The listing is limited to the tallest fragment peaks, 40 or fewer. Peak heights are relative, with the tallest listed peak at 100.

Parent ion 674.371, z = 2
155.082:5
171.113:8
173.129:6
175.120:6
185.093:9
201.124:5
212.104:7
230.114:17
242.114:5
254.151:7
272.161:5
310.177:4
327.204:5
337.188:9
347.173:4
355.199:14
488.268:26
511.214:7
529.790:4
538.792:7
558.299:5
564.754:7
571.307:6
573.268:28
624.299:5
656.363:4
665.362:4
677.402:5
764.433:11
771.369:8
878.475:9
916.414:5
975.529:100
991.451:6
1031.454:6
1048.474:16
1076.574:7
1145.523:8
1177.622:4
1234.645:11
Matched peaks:
175.120  y1+
677.402  y5+
764.433  y6+
878.475  y7+
975.529  y8+
488.268  y8++
1076.574  y9+
538.792  y9++
1177.622  y10+
1234.645  y11+
171.113  b2+
272.161  b3+
529.790  y9-H2O++
254.151  b3-H2O+
355.199  b4-H2O+
665.362  precursor-H2O++
212.104  internal-PN
Ranking:
  IGTTPNSFELIR: very high, 99%
Modified residues: none | Formula: C60H98N16O19 | Monoisotopic mass: 1346.7194 Da

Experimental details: Taxon: Homo sapiens. Fragmentation type: HCD.